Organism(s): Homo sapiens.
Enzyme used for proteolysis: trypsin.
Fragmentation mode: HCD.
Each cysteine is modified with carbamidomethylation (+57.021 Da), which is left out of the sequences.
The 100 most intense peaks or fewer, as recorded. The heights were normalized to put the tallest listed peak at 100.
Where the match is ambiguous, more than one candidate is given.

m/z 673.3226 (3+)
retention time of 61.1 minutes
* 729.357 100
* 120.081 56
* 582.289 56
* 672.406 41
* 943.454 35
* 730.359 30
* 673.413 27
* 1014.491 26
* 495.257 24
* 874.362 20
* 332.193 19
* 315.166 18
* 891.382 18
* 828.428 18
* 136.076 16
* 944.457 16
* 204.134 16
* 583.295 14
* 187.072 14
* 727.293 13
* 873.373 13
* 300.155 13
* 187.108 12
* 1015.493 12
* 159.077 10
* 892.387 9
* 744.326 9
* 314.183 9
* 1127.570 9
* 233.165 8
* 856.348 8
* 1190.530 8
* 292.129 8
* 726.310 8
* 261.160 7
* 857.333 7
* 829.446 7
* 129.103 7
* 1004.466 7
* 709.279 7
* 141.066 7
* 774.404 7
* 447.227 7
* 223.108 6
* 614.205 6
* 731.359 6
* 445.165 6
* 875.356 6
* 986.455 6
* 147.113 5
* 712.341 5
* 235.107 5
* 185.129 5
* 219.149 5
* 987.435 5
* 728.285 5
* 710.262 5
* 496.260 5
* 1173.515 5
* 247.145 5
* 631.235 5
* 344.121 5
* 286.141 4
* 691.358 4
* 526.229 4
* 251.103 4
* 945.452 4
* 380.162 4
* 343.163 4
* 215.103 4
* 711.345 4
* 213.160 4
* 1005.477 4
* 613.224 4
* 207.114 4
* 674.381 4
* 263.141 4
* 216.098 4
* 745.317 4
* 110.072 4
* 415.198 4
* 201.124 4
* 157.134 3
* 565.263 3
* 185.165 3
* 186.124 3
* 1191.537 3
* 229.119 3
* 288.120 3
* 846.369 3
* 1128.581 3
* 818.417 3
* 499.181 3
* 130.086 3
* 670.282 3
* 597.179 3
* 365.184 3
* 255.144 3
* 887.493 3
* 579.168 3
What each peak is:
120.081 → Imm-F
129.103 → y1-H2O
130.086 → y1-NH3
136.076 → Imm-Y
147.113 → y1
157.134 → internal-LA-CO
159.077 → a2
185.129 → internal-LA
186.124 → y2-H2O
187.072 → b2
187.108 → y2-NH3
201.124 → internal-DL-CO
204.134 → y2
207.114 → internal-FS-CO
215.103 → internal-DV
216.098 → internal-TN
219.149 → internal-VF-CO
223.108 → internal-SY-CO
229.119 → internal-DL
233.165 → internal-LF-CO
235.107 → internal-FS
247.145 → internal-VF
251.103 → internal-SY
261.160 → internal-LF
286.141 → internal-ADV
288.120 → b3
292.129 → internal-YQ
300.155 → internal-LAD
314.183 → y3-H2O
315.166 → y3-NH3
332.193 → y3
343.163 → internal-NDL
344.121 → internal-NND
365.184 → y6++
445.165 → internal-TNND
447.227 → internal-FLAD
495.257 → y4
496.260 → y4 iso1
499.181 → b5-NH3
526.229 → internal-FSYQ
565.263 → y5-NH3
582.289 → y5
583.295 → y5 iso1
613.224 → b6-H2O
614.205 → b6-NH3
631.235 → b6
711.345 → y6-H2O
726.310 → b7-H2O
727.293 → b7-NH3
729.357 → y6
730.359 → y6 iso1
731.359 → y6 iso2
828.428 → y7
873.373 → b8-H2O
874.362 → b8-NH3
891.382 → b8
892.387 → b8 iso1
943.454 → y8
944.457 → y8 iso1
945.452 → y8 iso2
986.455 → b9-H2O
987.435 → b9-NH3
1004.466 → b9
1005.477 → b9 iso1
1014.491 → y9
1015.493 → y9 iso1
1127.570 → y10
1128.581 → y10 iso1
1173.515 → b11-NH3
1190.530 → b11
1191.537 → b11 iso1
Proposed peptide: GETNNDLFLADVFSYQGK
Reliability: very strong, 99%
Close rivals: none
Modifications: none
Chemical formula: C90H132N22O31
Theoretical neutral mass: 2016.9429 Da
Intensity explained: 81%
Cleavages seen: 13 of 17
Neutral mass: 2016.946 Da